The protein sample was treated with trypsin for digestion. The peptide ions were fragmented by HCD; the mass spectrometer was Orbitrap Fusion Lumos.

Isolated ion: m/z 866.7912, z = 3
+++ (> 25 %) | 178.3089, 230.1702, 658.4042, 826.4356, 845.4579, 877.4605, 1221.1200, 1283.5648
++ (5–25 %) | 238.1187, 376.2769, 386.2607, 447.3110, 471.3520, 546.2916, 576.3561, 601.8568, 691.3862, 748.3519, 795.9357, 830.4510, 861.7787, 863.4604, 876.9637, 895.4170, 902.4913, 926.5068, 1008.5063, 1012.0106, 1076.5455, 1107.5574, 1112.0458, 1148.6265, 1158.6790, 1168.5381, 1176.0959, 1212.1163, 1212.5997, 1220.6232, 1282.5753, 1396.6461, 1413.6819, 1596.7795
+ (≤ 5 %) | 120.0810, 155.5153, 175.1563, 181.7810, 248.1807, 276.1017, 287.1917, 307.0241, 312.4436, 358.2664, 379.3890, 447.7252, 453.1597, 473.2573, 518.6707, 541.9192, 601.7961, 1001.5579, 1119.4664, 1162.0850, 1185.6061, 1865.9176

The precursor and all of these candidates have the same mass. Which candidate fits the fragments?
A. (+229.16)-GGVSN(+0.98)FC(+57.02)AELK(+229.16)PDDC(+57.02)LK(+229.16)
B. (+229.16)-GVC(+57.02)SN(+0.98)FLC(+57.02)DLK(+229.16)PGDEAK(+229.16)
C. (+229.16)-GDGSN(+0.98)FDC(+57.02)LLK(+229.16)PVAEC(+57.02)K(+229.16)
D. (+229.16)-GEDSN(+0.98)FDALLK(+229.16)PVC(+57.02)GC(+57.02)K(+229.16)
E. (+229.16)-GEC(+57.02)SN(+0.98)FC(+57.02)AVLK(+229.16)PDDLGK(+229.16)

The answer is B, (+229.16)-GVC(+57.02)SN(+0.98)FLC(+57.02)DLK(+229.16)PGDEAK(+229.16). Tally of matched b and y ions: 3 for A, 20 for B, 3 for C, 3 for D and 3 for E.

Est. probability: 98%
Explained peaks: 120.0810 imm F; 230.1702 intact tag; 287.1917 b1; 358.2664 a2; 376.2769 y1; 386.2607 b2; 447.3110 y2; 471.3520 int(LK(+229.16)); 546.2916 b3; 576.3561 y3; 601.8568 y7^2+; 658.4042 y8^2+; 691.3862 y4; 748.3519 b5; 795.9357 y10^2+; 845.4579 y6; 877.4605 b11^2+; 895.4170 b6; 1008.5063 b7; 1012.0106 b14^2+; 1112.0458 b16^2+; 1168.5381 b8; 1283.5648 b9; 1396.6461 b10